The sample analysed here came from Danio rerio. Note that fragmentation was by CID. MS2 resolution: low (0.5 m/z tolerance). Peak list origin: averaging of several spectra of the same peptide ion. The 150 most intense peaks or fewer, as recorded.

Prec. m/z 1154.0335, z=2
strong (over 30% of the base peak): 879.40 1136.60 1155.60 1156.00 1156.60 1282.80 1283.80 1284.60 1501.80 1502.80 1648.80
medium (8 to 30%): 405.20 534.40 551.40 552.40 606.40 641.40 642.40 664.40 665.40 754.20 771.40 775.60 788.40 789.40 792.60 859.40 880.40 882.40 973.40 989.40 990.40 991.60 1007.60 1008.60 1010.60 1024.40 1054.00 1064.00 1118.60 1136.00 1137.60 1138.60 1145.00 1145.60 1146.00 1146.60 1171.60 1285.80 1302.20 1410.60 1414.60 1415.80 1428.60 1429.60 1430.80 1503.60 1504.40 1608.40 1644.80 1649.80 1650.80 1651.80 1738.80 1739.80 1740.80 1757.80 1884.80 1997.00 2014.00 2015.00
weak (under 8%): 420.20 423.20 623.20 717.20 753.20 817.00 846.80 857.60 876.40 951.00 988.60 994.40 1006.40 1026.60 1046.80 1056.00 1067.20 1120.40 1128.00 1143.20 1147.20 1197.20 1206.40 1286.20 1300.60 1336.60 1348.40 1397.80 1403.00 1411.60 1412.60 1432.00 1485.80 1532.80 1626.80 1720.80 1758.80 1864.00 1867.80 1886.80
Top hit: EAASSNVFSMFEQSQIQEFK
Probability correct: 0.99
Lower-ranked matches: n/a
Mods: none | Monoisotopic mass: 2306.0525 Da | Explained intensity: 43% | Backbone bonds with an ion: 13 of 19 | Stretches of unproven order: E1-A2, A3-V7, F19-K20
Fragment matches:
y3-H2O 405.20
y3 423.20
y4 551.40
b7-H2O 641.40
y5 664.40
y5 M+1 665.40
b8-H2O 788.40
b8-NH3 789.40
y6 792.60
b9-NH3 876.40
y7 879.40
y7 M+1 880.40
b10-H2O 1006.40
y8 1007.60
b10 1024.40
y18²⁺ 1054.00
y9-H2O 1118.60
y9 1136.60
y9 M+1 1137.60
precursor-H2O²⁺ 1145.00
b11 1171.60
y10 1283.80
b12 1300.60
b13-H2O 1410.60
y11 1414.60
b13 1428.60
b13 M+1 1429.60
y12 1501.80
y12 M+1 1502.80
b15-NH3 1626.80
y13 1648.80
y13 M+1 1649.80
b16-H2O 1738.80
b17-NH3 1867.80
b17 1884.80
b18 2014.00
b18 M+1 2015.00